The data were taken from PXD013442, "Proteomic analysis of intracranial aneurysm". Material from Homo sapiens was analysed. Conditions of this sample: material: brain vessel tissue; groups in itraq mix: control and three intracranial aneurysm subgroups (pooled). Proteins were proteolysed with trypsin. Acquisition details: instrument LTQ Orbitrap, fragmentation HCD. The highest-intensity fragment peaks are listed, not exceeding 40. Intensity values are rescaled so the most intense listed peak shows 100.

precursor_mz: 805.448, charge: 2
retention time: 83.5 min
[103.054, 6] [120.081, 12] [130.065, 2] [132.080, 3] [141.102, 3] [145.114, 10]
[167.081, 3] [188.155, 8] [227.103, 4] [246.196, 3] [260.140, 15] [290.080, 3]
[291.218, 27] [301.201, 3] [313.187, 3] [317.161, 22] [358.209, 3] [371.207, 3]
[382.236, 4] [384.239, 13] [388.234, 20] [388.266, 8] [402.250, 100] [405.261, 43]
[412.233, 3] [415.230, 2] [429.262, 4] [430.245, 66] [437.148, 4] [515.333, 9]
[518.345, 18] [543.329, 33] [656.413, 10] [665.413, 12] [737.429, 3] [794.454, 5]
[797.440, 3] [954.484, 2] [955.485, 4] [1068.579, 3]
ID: (+144.10)-DGIILC(+57.02)EFINK(+144.10), 99%
Mods: an iTRAQ 4-plex tag on the N-terminus, carbamidomethylation on C6 and an iTRAQ 4-plex tag on K11 | Calculated monoisotopic mass: 1608.8789 Da | Cleavages seen: 10 of 10 | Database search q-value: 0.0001 | From protein: Calponin-1 (CNN1, P51911) | Organism: Homo sapiens | Precursor neutral mass: 1608.881 Da | Order not shown by the fragments: none
Annotated peaks:
[103.054, 6] [unknown] [120.081, 12] [imm F] [130.065, 2] [unknown] [132.080, 3] [unknown] [141.102, 3] [unknown] [145.114, 10] [unknown]
[167.081, 3] [unknown] [188.155, 8] [unknown] [227.103, 4] [unknown] [246.196, 3] [unknown] [260.140, 15] [b1] [290.080, 3] [internal C(+57.02)E]
[291.218, 27] [y1] [301.201, 3] [unknown] [313.187, 3] [unknown] [317.161, 22] [b2] [358.209, 3] [unknown] [371.207, 3] [unknown]
[382.236, 4] [unknown] [384.239, 13] [unknown] [388.234, 20] [y2-NH3] [388.266, 8] [unknown] [402.250, 100] [a3] [405.261, 43] [y2]
[412.233, 3] [b3-H2O] [415.230, 2] [unknown] [429.262, 4] [unknown] [430.245, 66] [b3] [437.148, 4] [internal C(+57.02)EF] [515.333, 9] [a4]
[518.345, 18] [y3] [543.329, 33] [b4] [656.413, 10] [b5] [665.413, 12] [y4] [737.429, 3] [unknown] [794.454, 5] [y5]
[797.440, 3] [unknown] [954.484, 2] [y6] [955.485, 4] [unknown] [1068.579, 3] [unknown]